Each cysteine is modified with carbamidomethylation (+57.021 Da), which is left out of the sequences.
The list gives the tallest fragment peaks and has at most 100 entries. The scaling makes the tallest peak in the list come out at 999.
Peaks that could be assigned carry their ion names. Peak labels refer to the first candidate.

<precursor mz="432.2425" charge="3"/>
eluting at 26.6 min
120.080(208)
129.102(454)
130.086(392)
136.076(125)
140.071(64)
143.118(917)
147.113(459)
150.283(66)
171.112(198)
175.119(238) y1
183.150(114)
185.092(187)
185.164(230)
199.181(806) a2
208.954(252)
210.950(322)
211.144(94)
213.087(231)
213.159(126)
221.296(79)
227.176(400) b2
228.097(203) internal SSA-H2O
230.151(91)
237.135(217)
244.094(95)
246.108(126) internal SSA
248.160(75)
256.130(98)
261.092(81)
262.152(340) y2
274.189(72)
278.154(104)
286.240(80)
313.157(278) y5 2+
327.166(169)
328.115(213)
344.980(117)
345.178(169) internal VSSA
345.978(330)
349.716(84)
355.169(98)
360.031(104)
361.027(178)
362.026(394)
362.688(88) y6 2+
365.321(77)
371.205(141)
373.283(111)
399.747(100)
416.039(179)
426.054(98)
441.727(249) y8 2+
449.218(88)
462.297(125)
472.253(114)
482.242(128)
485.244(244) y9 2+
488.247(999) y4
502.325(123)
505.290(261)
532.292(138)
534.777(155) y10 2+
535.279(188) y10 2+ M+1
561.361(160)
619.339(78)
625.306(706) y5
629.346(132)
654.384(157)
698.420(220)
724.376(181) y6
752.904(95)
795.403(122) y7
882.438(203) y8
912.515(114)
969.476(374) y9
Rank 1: ILVSSAVHPESR
Reliability: 0.99
Also possible: none close
Mods: none
Formula: C56H95N17O18
Calculated mass: 1293.7041 Da
Intensity explained: 38%
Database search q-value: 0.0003
Precursor neutral mass: 1293.706 Da

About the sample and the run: Proteins were cut into peptides with trypsin. The instrument in this experiment was Q Exactive HF; ions were fragmented by HCD.